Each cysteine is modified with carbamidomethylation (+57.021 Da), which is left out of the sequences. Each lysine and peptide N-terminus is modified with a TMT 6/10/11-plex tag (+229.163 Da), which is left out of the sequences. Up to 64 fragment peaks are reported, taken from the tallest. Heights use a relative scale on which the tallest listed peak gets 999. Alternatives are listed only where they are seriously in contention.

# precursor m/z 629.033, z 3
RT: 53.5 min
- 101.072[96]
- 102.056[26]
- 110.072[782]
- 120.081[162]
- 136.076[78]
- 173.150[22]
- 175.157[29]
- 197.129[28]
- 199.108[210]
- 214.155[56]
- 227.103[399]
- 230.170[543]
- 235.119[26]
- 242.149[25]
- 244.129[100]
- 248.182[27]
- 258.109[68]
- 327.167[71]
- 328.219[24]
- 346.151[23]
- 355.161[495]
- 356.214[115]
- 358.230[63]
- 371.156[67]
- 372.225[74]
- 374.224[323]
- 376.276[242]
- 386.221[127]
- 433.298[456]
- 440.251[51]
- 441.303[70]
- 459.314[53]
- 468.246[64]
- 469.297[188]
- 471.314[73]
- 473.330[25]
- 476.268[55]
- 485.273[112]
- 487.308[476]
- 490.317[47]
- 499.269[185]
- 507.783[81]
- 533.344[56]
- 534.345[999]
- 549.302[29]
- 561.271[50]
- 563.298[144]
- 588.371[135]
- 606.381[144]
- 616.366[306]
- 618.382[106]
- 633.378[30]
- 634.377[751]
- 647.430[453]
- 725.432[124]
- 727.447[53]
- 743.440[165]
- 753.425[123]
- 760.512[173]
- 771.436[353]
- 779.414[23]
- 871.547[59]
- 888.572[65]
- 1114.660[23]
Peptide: no confident match

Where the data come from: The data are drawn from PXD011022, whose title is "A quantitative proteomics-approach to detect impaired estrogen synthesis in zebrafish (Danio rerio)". The material is from Danio rerio. Sample details: material: testis; time: 21 days exposure. Protease used: trypsin. Tandem mass spectra were obtained on Q Exactive.